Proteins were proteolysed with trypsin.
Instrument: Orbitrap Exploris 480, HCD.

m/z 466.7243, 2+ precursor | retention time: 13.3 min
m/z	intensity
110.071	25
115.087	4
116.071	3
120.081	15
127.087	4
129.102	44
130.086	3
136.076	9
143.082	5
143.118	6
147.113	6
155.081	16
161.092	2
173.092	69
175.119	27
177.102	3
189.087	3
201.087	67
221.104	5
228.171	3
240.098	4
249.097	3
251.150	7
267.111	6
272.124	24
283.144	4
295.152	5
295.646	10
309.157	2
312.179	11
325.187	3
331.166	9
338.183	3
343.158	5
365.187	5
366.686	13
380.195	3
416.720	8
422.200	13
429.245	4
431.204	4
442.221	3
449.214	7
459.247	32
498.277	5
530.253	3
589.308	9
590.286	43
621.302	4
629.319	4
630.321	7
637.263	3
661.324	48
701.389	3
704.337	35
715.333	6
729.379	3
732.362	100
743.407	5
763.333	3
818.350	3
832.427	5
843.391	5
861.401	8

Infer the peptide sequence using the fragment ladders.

Precursor m/z 466.7243, charge 2+, neutral mass 931.434 Da.

The y series goes from the C-terminus, and its starting value is water plus a proton (19.018):
y1 175.119: +156.101 = R
y2 312.179: +137.060 = H
y3 459.247: +147.068 = F
y4 590.286: +131.039 = M
y5 661.324: +71.038 = A
y6 732.362: +71.038 = A
y7 861.401: +129.039 = E
Intact peptide (MH+) less the final y ion: 71.04 = A

The b-ion series, read from the N-terminus, with a start of 1.007 (one proton):
b2 201.087: +200.080 = tentatively A + E, order unknown
b3 272.124: +71.037 = A
b4 343.158: +71.034 = A

Matched peptide: AEAAMFHR. Calculated mass: 931.433 Da.

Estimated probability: 0.99
Marked peaks: {"H immonium": 110.071, "int. AA-CO": 115.087, "F immonium": 120.081, "int. AA": 143.082, "a2": 173.092, "y1": 175.119, "b2": 201.087, "b3": 272.124, "y2-NH3": 295.152, "y4++": 295.646, "y2": 312.179, "y5++": 331.166, "b4": 343.158, "y6++": 366.686, "y7-H2O++": 422.200, "y7++": 431.204, "y3-NH3": 442.221, "y3": 459.247, "y4": 590.286, "y5": 661.324, "y6-NH3": 715.333, "y6": 732.362, "y7-H2O": 843.391, "y7": 861.401}